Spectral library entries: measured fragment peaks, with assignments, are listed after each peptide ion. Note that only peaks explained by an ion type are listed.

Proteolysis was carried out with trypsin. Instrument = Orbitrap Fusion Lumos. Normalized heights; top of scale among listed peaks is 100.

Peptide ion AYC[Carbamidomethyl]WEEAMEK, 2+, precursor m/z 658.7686
133.043(100%) [imm(C(cam))]
207.112(77%) [a2]
136.076(70%) [imm(Y)]
922.397(66%) [y7]
1082.426(58%) [y8]
736.316(47%) [y6]
147.113(28%) [y1]
478.233(27%) [y4]
607.276(22%) [y5]
129.102(21%) [y1-H2O]
235.107(18%) [b2]
407.196(17%) [y3]
258.145(14%) [y2-H2O]
312.120(13%) [int(EEA-H2O)]
276.153(13%) [y2]
330.131(12%) [int(EEA)]
395.139(11%) [b3]
130.086(8%) [y1-NH3]
1064.419(8%) [y8-H2O]
159.091(7%) [imm(W)]
Match probability: 99%